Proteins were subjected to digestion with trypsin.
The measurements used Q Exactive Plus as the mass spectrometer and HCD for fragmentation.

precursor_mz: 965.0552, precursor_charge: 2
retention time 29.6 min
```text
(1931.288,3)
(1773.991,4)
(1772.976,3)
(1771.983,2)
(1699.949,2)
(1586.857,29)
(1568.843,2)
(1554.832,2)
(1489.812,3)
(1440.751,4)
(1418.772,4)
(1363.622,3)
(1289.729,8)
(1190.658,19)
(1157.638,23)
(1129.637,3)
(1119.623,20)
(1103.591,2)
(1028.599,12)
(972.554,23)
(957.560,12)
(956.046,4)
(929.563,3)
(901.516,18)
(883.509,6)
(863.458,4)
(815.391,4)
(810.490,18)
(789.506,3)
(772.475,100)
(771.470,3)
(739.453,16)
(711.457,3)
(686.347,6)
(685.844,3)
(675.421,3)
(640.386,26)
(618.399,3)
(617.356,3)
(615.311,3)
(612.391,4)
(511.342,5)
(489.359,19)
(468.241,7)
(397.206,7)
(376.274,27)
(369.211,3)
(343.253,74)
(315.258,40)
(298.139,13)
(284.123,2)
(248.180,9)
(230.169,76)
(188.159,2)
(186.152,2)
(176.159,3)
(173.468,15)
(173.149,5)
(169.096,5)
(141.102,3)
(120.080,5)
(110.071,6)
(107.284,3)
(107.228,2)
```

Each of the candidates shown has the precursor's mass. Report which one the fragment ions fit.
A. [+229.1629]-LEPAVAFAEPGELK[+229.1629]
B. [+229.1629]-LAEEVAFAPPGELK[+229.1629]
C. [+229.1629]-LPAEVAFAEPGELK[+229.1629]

C = [+229.1629]-LPAEVAFAEPGELK[+229.1629].

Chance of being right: 99%
Ions assigned: 120.08 -> imm(F); 141.10 -> int(PA-CO); 169.10 -> int(PA); 230.17 -> cleaved tag; 284.12 -> int(EPG); 298.14 -> int(PAE); 315.26 -> a1; 343.25 -> b1; 376.27 -> y1; 397.21 -> int(PAEV); 468.24 -> int(PAEVA); 489.36 -> y2; 511.34 -> b3; 612.39 -> a4; 615.31 -> int(PAEVAF); 618.40 -> y3; 640.39 -> b4; 675.42 -> y4; 711.46 -> a5; 739.45 -> b5; 772.48 -> y5; 810.49 -> b6; 883.51 -> y6-H2O; 901.52 -> y6; 929.56 -> a7; 956.05 -> precursor-H2O 2+; 957.56 -> b7; 972.55 -> y7; 1028.60 -> b8; 1119.62 -> y8; 1129.64 -> a9; 1157.64 -> b9; 1190.66 -> y9; 1289.73 -> y10; 1418.77 -> y11; 1440.75 -> b12; 1489.81 -> y12; 1568.84 -> y13-H2O; 1586.86 -> y13